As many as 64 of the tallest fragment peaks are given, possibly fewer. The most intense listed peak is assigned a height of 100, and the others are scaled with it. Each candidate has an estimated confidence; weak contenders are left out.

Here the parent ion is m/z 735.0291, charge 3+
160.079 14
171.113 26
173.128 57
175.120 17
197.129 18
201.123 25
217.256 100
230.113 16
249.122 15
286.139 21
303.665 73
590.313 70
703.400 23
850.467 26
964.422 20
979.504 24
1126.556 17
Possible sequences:
#1 GLDYYNHTIFEFITQVDK: fairly high, 90%
Mods: none; Elemental formula: C103H147N23O31; Precursor error: +1.0 ppm; Intensity explained: 40%; Backbone bonds with an ion: 7 of 17; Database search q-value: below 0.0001; Protein's organism: Streptococcus mutans; Order not fixed by the main ion series: G1-L2, Y4-T8, I9-F10, T14-K18
Ions assigned: 171.113 b2, 230.113 internal TQ, 286.139 b3, 590.313 y5, 703.400 y6, 850.467 y7, 964.422 b8, 979.504 y8

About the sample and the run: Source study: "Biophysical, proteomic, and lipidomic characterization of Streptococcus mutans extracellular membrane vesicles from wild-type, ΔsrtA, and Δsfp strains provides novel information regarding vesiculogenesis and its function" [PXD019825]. Sample species: Streptococcus mutans serotype C. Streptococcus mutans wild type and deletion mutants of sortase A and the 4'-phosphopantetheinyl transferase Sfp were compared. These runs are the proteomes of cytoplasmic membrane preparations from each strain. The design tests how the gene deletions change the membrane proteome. Digestion protease: trypsin. Tandem mass spectra were obtained on Q Exactive HF.